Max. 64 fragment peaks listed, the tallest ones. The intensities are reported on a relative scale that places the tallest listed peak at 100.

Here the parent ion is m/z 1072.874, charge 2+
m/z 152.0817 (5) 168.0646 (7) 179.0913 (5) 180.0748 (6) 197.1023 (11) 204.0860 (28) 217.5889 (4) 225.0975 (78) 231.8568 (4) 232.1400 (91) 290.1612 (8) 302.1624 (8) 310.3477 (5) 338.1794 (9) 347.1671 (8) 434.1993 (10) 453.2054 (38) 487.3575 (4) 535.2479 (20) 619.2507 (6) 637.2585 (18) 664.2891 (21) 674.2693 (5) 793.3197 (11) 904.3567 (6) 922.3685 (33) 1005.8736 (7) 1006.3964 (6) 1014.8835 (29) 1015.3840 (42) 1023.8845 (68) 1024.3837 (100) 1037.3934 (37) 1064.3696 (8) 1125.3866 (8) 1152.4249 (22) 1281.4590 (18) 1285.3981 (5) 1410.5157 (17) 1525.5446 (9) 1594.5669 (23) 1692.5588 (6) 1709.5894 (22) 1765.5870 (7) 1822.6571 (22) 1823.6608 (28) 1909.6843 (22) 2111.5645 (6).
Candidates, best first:
  HSLDS[Phospho]DEEDDEEETSDGR (near certain, 99%)
Chemical formula: C78H118N23O46P | Calculated monoisotopic mass: 2143.7339 Da | Backbone bonds with an ion: 15 of 17 | Residues the ladder does not order: H1-S2, G17-R18
Fragment ions: a2 at 197.1023, b2 at 225.0975, y2 at 232.1400, b3 at 338.1794, y3 at 347.1671, y4 at 434.1993, b4 at 453.2054, y5 at 535.2479, b6-H3PO4 at 637.2585, y6 at 664.2891, y7 at 793.3197, y8-H2O at 904.3567, y8 at 922.3685, parent-H3PO4^2 at 1023.8845, parent-H3PO4^2 13C at 1024.3837, y9 at 1037.3934, parent-NH3^2 at 1064.3696, b10-H3PO4 at 1125.3866, y10 at 1152.4249, y11 at 1281.4590, y12 at 1410.5157, y13 at 1525.5446, y14-H3PO4 at 1594.5669, y14 at 1692.5588, y15-H3PO4 at 1709.5894, y16-H3PO4 at 1822.6571, y16-H3PO4 13C at 1823.6608, y17-H3PO4 at 1909.6843

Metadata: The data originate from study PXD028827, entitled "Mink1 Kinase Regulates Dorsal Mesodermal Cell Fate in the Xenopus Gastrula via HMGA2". Origin (species): Xenopus tropicalis. The sample: material: whole embryo lysate, soluble fraction; genotype: mink1 crispant; treatment: Cas9 with mink1 sgRNA injection; time: stage 12. The instrument was LTQ Orbitrap Elite.